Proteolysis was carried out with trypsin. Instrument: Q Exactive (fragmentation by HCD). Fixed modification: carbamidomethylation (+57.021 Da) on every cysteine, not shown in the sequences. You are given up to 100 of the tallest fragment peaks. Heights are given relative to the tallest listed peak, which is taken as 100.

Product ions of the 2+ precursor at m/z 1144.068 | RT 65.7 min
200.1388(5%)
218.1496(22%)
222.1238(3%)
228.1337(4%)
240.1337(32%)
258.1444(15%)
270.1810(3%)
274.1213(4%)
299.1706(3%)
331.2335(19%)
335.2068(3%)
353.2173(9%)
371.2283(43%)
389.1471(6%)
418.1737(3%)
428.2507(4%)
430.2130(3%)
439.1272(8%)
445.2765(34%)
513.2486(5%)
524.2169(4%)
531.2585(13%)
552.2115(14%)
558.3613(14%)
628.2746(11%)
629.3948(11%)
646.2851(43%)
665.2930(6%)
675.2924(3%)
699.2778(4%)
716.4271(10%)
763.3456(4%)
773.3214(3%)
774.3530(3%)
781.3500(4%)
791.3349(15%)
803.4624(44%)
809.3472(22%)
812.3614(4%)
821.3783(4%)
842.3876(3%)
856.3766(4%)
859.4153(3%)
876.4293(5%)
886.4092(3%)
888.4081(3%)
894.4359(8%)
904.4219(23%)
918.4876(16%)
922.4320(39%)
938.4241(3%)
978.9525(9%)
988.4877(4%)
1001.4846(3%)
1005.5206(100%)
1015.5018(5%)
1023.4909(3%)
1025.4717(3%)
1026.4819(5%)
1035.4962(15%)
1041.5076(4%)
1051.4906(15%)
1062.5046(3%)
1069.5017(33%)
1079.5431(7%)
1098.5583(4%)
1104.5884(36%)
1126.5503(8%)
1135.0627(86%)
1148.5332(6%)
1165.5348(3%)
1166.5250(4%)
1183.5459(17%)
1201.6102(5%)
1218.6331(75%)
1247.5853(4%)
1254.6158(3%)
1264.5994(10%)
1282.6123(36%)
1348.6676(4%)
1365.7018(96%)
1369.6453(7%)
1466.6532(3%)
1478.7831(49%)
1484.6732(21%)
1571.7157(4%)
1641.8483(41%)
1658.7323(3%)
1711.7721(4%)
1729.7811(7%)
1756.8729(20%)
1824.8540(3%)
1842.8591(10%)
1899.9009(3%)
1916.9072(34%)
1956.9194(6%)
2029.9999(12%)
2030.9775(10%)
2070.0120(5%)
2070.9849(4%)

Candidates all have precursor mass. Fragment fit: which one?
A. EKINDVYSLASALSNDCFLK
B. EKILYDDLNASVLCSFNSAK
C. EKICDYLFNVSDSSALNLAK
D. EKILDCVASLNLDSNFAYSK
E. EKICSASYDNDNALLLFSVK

(C)

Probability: 99%
Labelled peaks: 200.1388 -> y2-H2O, 218.1496 -> y2, 228.1337 -> LN internal, 240.1337 -> b2-H2O, 258.1444 -> b2, 274.1213 -> IC internal, 299.1706 -> ALN internal, 331.2335 -> y3, 353.2173 -> b3-H2O, 371.2283 -> b3, 389.1471 -> ICD internal, 428.2507 -> y4-NH3, 439.1272 -> CDY internal, 445.2765 -> y4, 513.2486 -> b4-H2O, 531.2585 -> b4, 552.2115 -> ICDY internal, 558.3613 -> y5, 628.2746 -> b5-H2O, 629.3948 -> y6, 646.2851 -> b5, 716.4271 -> y7, 781.3500 -> a6, 791.3349 -> b6-H2O, 803.4624 -> y8, 809.3472 -> b6, 856.3766 -> b15-H2O(2+), 894.4359 -> a7, 904.4219 -> b7-H2O, 918.4876 -> y9, 922.4320 -> b7, 978.9525 -> b17(2+), 988.4877 -> y10-NH3, 1005.5206 -> y10, 1015.5018 -> y18(2+), 1026.4819 -> b18-H2O(2+), 1035.4962 -> b18(2+), 1041.5076 -> a8, 1051.4906 -> b8-H2O, 1062.5046 -> b19-NH3(2+), 1069.5017 -> b8, 1079.5431 -> y19(2+), 1104.5884 -> y11, 1135.0627 -> parent-H2O(2+), 1165.5348 -> b9-H2O, 1166.5250 -> b9-NH3, 1183.5459 -> b9, 1201.6102 -> y12-NH3, 1218.6331 -> y12, 1254.6158 -> a10, 1264.5994 -> b10-H2O, 1282.6123 -> b10, 1348.6676 -> y13-NH3, 1365.7018 -> y13, 1369.6453 -> b11, 1466.6532 -> b12-H2O, 1478.7831 -> y14, 1484.6732 -> b12, 1571.7157 -> b13, 1641.8483 -> y15, 1658.7323 -> b14, 1711.7721 -> b15-H2O, 1729.7811 -> b15, 1756.8729 -> y16, 1824.8540 -> b16-H2O, 1842.8591 -> b16, 1916.9072 -> y17, 2029.9999 -> y18